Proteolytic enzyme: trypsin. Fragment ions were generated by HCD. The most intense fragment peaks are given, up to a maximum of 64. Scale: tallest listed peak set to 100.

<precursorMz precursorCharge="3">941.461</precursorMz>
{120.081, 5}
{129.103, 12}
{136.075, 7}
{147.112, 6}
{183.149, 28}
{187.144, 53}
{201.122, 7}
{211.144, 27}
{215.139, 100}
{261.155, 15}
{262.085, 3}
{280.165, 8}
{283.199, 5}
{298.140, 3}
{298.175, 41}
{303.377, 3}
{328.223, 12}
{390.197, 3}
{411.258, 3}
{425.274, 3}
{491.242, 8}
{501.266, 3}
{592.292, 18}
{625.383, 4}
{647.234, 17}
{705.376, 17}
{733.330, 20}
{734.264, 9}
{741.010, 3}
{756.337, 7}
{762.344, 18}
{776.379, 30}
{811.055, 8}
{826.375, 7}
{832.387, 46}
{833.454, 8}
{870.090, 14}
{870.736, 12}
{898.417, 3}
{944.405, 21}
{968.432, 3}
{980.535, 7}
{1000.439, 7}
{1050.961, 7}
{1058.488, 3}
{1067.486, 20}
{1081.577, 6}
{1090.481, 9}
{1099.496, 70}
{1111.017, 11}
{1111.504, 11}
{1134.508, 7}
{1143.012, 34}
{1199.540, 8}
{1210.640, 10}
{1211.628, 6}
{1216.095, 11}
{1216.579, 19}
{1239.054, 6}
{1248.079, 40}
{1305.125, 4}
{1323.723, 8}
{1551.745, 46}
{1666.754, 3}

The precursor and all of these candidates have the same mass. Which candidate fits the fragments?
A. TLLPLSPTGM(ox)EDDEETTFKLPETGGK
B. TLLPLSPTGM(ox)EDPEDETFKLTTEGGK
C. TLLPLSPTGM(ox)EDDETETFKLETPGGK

B, TLLPLSPTGM(ox)EDPEDETFKLTTEGGK. Matched b and y ions stand at 17 for A, 23 for B and 16 for C.

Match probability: 0.99
Ions assigned: 120.08 F immonium | 129.10 y1-H2O | 147.11 y1 | 183.15 LP-CO internal | 187.14 a2 | 201.12 LS internal | 211.14 LP internal | 215.14 b2 | 261.16 y3 | 280.17 PLS-H2O internal | 298.18 PLS internal | 328.22 b3 | 390.20 y4 | 411.26 LPLS internal | 425.27 b4 | 491.24 y5 | 592.29 y6 | 625.38 b6 | 647.23 PTGM(ox)ED internal | 705.38 y7 | 776.38 y14²⁺ | 832.39 y23³⁺ | 898.42 y16²⁺ | 980.54 y9 | 1000.44 y18²⁺ | 1050.96 y19²⁺ | 1067.49 y20-CH4SO²⁺ | 1081.58 y10 | 1090.48 y20-H2O²⁺ | 1099.50 y20²⁺ | 1134.51 y21-NH3²⁺ | 1143.01 y21²⁺ | 1199.54 y22²⁺ | 1210.64 y11 | 1239.05 y23-H2O²⁺ | 1248.08 y23²⁺ | 1551.75 y14 | 1666.75 y15